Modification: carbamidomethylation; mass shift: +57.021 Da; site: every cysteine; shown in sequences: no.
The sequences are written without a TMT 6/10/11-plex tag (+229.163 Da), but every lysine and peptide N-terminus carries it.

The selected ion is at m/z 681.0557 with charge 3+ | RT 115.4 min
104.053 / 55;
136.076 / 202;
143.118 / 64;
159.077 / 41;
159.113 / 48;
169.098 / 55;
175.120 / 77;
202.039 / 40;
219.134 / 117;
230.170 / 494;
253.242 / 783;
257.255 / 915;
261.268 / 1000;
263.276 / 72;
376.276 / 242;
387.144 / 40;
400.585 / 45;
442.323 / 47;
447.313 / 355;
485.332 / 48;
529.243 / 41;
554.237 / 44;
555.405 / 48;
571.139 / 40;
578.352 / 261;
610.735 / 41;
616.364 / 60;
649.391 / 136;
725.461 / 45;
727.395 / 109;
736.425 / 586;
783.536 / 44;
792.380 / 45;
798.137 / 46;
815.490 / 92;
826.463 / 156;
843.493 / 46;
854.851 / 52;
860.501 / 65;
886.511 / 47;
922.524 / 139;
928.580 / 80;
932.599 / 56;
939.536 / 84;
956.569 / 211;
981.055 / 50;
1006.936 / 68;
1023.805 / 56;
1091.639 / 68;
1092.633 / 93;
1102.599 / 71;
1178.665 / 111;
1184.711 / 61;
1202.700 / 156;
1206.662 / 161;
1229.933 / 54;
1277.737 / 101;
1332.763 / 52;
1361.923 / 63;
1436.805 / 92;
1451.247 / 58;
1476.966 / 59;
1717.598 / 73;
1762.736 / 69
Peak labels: 376.276 = y1, 447.313 = y2, 578.352 = y3, 649.391 = y4, 736.425 = y5, 922.524 = y7, 616.364 = b3, 843.493 = b5, 956.569 = b6, 1206.662 = b8, 727.395 = b4-NH3, 826.463 = b5-NH3, 939.536 = b6-NH3, 1102.599 = b7-NH3, 815.490 = a5, 928.580 = a6, 104.053 = Imm-M, 136.076 = Imm-Y, 230.170 = whole tag
Putative peptide: TREQVLYSVSAMAK 99%
Modifications: only the fixed ones; Calculated mass: 2040.1443 Da; Precursor mass error: +0.5 ppm; Bonds covered: 10 of 13; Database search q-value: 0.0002

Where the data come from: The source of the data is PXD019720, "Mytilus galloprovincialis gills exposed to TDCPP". The specimen is from Mytilus galloprovincialis. The sample: run type: fraction series; material: gills; mixed conditions: control, solvent control (acetone) and TDCPP 10 µg/L at 7 and 28 days; extract: high pH reversed-phase peptide fraction; fraction: fraction 7. Digested with trypsin. Acquisition was done on LTQ Orbitrap Elite.